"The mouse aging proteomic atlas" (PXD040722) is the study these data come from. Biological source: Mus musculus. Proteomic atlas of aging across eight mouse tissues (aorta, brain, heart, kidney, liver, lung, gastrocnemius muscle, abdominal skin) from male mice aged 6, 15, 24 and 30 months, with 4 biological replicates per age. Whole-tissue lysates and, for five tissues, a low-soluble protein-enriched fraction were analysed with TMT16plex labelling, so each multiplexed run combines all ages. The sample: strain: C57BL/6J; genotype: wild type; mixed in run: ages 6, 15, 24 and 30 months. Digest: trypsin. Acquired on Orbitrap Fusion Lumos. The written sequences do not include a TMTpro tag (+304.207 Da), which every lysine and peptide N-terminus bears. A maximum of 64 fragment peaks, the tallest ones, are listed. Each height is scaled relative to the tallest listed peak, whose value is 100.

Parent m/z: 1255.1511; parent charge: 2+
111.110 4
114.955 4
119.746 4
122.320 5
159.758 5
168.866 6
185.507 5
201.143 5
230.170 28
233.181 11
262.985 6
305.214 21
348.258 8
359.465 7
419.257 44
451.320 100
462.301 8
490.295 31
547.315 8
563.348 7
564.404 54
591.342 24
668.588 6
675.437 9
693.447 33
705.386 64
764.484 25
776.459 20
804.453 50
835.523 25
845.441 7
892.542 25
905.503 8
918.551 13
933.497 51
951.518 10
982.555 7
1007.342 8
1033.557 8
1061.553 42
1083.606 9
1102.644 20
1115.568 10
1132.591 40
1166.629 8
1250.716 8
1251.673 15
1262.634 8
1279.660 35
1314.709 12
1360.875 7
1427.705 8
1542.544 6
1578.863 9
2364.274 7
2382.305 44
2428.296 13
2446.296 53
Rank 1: NATNVEQAFM(+15.99)TM(+15.99)AAEIK (firm)
Share of listed intensity explained: 67%
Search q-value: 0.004
From protein: Ras-related protein Rab-1B (Rab1b, Q9D1G1)
Location: 154-170
Organism: Mus musculus
Order not shown by the fragments: none
Fragment matches: y1 +K 451.32; y2 +I 564.40; y3 +E 693.45; y4 +A 764.48; y5 +A 835.52; y6 +M(+15.99) 982.56; y7 +T 1083.61; b1 +N 419.26; b2 +A 490.30; b3 +T 591.34; b4 +N 705.39; b5 +V 804.45; b6 +E 933.50; b7 +Q 1061.55; b8 +A 1132.59; b9 +F 1279.66; y3-H2O 675.44; b8-NH3 1115.57; b9-NH3 1262.63; a2 462.30; a3 563.35; a5 776.46; a6 905.50; a7 1033.56; a9 1251.67; tag ion 305.21